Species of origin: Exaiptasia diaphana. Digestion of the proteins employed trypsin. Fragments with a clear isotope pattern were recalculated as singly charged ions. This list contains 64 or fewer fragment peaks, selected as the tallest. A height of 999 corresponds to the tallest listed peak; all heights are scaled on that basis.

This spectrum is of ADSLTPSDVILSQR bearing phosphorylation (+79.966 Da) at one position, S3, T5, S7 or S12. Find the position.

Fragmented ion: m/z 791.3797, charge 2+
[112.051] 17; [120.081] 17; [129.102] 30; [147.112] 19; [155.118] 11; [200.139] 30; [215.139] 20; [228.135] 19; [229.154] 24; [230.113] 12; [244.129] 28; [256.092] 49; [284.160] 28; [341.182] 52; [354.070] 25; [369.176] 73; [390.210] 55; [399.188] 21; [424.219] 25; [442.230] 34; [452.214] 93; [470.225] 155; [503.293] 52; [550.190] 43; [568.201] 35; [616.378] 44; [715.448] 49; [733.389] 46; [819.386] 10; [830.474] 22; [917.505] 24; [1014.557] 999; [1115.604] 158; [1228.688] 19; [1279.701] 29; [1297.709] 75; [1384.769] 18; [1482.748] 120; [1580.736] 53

S3 accounts for b3 at 354.070, y10 at 1115.604 and y11 at 1228.688, which T5 cannot do. Localization to S3 is in line with b5 at 568.201, y9 at 1014.557 and y10 at 1115.604; localization to S7 is not. On the basis of y3 at 390.210, y9 at 1014.557 and y10 at 1115.604, the site that fits is S3, not S12. The modification is on S3: ADS(+79.97)LTPSDVILSQR.

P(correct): 99%
Assignments: {"int. LT": 215.139, "b3-H3PO4": 256.092, "b3": 354.070, "b4-H3PO4": 369.176, "y3": 390.210, "int. PSDV": 399.188, "b5-H3PO4": 470.225, "y4": 503.293, "b5-H2O": 550.190, "b5": 568.201, "y5": 616.378, "y6": 715.448, "y7": 830.474, "y8": 917.505, "y9": 1014.557, "y10": 1115.604, "y11": 1228.688, "y12-H3PO4": 1297.709}